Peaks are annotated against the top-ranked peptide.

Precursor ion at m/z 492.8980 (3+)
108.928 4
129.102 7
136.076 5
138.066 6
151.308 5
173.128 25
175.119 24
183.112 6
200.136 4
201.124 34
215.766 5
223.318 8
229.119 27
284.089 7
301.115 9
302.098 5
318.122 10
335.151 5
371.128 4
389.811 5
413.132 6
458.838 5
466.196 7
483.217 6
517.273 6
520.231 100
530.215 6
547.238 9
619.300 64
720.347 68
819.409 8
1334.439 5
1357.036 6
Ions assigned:
m/z 175.119: y1 +R
m/z 335.151: y2 +C(+57.02)
m/z 520.231: y4 +GQ
m/z 619.300: y5 +V
m/z 720.347: y6 +T
m/z 819.409: y7 +V
m/z 229.119: b2 +VE
m/z 530.215: b5 +EGD
m/z 318.122: y2-NH3
m/z 201.124: a2
m/z 284.089: int. EGD-H2O
m/z 301.115: int. GDQ
m/z 302.098: int. EGD
Proposed peptide: VEEGDQVTVGQC(+57.02)R
How sure: very strong, 99%
Alternatives: none close
Calculated monoisotopic mass: 1475.6675 Da; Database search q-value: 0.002; Species: Sordaria macrospora; Residues whose order the peaks leave open: V1-E2, E3-D5, G10-Q11

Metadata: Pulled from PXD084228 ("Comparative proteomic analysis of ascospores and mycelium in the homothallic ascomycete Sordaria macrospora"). The sample was taken from Sordaria macrospora. Conditions of this sample: genotype: wild type; medium: SWG medium. Peptides were produced with trypsin as the protease. The measurements used Q Exactive HF as the mass spectrometer and HCD for fragmentation.